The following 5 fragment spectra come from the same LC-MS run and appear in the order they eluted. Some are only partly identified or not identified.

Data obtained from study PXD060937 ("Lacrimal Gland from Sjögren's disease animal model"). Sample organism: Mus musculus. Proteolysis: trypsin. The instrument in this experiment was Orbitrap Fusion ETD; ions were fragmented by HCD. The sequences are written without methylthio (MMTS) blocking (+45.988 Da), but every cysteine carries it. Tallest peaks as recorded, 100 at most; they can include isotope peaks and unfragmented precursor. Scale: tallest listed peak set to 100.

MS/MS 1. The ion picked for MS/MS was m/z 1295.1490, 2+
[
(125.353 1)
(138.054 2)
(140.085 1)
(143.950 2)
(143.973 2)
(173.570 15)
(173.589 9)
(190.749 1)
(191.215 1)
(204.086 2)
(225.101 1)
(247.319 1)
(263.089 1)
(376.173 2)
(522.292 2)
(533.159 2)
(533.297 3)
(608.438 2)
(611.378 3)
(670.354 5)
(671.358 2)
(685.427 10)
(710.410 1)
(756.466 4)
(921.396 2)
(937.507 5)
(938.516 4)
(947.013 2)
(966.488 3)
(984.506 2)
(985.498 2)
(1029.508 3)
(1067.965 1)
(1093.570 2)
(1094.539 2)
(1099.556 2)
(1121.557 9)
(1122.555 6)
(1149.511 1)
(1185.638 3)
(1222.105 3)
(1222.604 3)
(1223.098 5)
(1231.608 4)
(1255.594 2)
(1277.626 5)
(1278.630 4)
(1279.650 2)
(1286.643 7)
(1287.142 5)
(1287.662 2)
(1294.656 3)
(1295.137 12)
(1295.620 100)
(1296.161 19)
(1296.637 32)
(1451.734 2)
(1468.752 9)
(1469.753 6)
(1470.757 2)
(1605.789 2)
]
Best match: CLLVTLASHHPADFTPAVHASLDK
Confidence: 90%
Molecular formula: C115H181N31O33S2
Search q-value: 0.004
Identified fragments:
263.089,b2
376.173,b3
533.297,y5
670.354,y6
671.358,y6 13C
937.507,y9
938.516,y9 13C
966.488,b9-H2O
984.506,b9
1093.570,a10
1121.557,b10
1122.555,b10 13C
1185.638,y11
1222.105,b23(2+)
1222.604,b23(2+) 13C
1223.098,b23(2+) 13C2
1286.643,parent-NH3(2+)
1287.142,parent-NH3(2+) 13C
1451.734,y14-NH3
1468.752,y14
1469.753,y14 13C
1470.757,y14 13C2
1605.789,y15

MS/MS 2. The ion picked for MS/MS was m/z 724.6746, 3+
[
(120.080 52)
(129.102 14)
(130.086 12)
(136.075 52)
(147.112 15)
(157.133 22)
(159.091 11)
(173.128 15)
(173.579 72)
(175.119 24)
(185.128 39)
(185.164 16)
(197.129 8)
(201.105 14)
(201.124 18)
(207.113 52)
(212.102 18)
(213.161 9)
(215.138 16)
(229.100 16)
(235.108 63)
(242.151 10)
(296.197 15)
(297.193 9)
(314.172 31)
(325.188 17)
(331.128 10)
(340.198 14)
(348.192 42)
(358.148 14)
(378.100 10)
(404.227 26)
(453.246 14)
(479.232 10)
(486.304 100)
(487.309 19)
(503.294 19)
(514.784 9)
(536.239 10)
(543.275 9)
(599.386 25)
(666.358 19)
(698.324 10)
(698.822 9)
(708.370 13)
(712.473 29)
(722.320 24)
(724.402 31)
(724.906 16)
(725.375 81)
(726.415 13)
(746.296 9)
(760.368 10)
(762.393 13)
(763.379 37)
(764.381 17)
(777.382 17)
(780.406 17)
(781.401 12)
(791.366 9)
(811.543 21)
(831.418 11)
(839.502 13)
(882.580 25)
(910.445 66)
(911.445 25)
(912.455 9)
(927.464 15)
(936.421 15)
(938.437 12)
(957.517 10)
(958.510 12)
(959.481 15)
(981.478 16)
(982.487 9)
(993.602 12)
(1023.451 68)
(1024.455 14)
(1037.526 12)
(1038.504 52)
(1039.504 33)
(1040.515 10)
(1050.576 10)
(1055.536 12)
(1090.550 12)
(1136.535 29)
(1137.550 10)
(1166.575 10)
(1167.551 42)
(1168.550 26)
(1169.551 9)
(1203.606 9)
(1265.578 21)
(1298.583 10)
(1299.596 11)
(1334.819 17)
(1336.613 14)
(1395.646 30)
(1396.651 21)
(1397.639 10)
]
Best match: no peptide assigned

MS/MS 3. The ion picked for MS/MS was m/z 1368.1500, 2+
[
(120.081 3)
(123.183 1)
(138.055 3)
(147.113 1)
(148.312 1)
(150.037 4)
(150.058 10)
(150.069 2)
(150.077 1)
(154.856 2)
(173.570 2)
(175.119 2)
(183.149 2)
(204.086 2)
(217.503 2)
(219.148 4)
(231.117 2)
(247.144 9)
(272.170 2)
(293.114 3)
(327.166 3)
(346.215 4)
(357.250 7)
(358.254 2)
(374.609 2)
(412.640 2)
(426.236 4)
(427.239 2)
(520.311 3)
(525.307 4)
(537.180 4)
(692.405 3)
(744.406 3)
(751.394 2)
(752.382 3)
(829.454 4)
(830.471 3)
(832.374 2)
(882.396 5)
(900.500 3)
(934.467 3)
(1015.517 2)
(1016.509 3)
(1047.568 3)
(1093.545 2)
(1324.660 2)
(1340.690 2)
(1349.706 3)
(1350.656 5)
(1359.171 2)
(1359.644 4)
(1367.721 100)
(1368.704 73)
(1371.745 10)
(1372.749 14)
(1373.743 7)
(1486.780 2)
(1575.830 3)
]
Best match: FVVYEEDMFSDPNFLAHATYPIK via the M+2 peak
Confidence: 98%
Molecular formula: C129H181N27O37S
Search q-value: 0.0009
Identified fragments:
120.081,imm. F
147.113,y1
219.148,a2
247.144,b2
346.215,b3
357.250,y3
358.254,y3 13C
520.311,y4
537.180,int. YEED
692.405,y6
829.454,y7
882.396,b7
900.500,y8
1371.745,y12
1372.749,y12 13C
1373.743,y12 13C2
1486.780,y13

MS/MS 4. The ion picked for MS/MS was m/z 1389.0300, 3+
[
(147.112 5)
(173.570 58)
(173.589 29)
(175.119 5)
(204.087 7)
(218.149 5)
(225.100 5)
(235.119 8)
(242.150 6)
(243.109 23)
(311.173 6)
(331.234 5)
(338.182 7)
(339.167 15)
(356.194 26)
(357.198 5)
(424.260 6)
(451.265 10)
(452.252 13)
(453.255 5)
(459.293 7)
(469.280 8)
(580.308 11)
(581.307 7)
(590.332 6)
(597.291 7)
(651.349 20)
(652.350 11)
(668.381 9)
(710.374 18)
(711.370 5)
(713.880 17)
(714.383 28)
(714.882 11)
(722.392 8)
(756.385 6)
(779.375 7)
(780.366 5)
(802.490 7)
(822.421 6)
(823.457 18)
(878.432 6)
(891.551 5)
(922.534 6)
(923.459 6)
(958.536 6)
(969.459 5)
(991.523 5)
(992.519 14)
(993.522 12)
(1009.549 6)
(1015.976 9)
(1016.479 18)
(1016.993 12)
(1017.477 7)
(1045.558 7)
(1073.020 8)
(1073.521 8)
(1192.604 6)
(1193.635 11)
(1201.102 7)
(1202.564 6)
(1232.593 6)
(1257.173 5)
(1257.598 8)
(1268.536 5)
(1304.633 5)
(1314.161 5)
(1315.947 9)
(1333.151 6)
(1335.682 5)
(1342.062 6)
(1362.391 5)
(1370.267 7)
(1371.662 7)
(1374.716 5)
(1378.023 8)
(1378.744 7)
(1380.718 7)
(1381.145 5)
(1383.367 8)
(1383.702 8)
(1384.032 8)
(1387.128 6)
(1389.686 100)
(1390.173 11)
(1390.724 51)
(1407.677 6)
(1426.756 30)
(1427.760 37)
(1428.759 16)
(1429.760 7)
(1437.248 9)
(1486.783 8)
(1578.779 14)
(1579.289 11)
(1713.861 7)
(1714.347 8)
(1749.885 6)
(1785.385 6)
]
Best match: QNLLQAAGNVGQASGELLQQIGESDTDPHFQ[+0.9840]DVLMQLAK
Confidence: 85%
Molecular formula: C178H286N50O63S
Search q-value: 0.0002
Identified fragments:
147.112,y1
218.149,y2
225.100,b2-H2O
235.119,int. PH
242.150,int. LQ
243.109,b2
331.234,y3
338.182,b3-H2O
339.167,b3-NH3
356.194,b3
357.198,b3 13C
451.265,b4-H2O
452.252,b4-NH3
453.255,b4-NH3 13C
459.293,y4
469.280,b4
580.308,b5-NH3
581.307,b5-NH3 13C
590.332,y5
651.349,b6-NH3
652.350,b6-NH3 13C
668.381,b6
714.383,y12(2+)
714.882,y12(2+) 13C
722.392,b7-NH3
802.490,y7
822.421,y14(2+)
923.459,y16(2+)
991.523,b10-H2O
992.519,b10-NH3
993.522,b10-NH3 13C
1009.549,b10
1016.479,y18(2+)
1073.020,y19(2+)
1073.521,y19(2+) 13C
1193.635,y10
1257.598,y22(2+)
1314.161,y23(2+)
1335.682,b14-NH3
1383.367,parent-NH3(3+)
1383.702,parent-NH3(3+) 13C
1384.032,parent-NH3(3+) 13C2
1427.760,y12
1428.759,y12 13C
1429.760,y12 13C2
1578.779,y29(2+)
1579.289,y29(2+) 13C
1713.861,y32(2+)

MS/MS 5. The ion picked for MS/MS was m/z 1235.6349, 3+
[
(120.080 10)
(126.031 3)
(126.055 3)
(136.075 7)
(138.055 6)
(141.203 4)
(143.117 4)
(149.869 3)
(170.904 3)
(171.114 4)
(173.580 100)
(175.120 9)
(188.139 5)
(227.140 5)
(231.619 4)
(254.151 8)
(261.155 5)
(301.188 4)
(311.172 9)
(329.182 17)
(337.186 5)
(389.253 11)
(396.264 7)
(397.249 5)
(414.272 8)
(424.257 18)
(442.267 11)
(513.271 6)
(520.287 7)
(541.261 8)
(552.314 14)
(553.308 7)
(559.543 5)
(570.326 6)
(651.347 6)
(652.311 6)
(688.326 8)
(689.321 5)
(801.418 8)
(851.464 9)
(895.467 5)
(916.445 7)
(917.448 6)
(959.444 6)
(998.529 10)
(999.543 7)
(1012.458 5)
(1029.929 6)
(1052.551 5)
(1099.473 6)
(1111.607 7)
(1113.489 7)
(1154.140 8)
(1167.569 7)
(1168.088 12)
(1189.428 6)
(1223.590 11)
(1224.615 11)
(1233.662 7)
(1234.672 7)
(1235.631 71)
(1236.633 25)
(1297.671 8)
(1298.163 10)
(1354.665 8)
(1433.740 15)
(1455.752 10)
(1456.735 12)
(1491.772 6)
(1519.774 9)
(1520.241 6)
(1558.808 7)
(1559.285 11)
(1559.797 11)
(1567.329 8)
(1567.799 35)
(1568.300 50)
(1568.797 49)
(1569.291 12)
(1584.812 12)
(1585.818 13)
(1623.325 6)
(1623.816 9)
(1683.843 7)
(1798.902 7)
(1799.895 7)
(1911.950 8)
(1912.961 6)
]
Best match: GTIGLQPGDSALFIN[+0.9840]GLHIDLDTQDIFSLFDTLR via the M+1 peak
Confidence: 90%
Molecular formula: C167H259N41O54
Identified fragments:
120.080,imm. F
175.120,y1
254.151,b3-H2O
301.188,a4
311.172,b4-H2O
329.182,b4
389.253,y3
414.272,a5
424.257,b5-H2O
442.267,b5
541.261,int. PGDSAL
552.314,b6-H2O
553.308,b6-NH3
570.326,b6
651.347,y5
851.464,y7
998.529,y8
1111.607,y9
1167.569,y20(2+)
1297.671,y22(2+)
1298.163,y22(2+) 13C
1455.752,y12
1558.808,y28-H2O(2+)
1559.285,y28-NH3(2+)
1559.797,y28-NH3(2+) 13C
1567.799,y28(2+)
1568.300,y28(2+) 13C
1568.797,y28(2+) 13C2
1569.291,y28(2+) 13C3
1623.325,y29-NH3(2+)
1623.816,y29-NH3(2+) 13C
1683.843,y14
1798.902,y15
1799.895,y15 13C
1911.950,y16
1912.961,y16 13C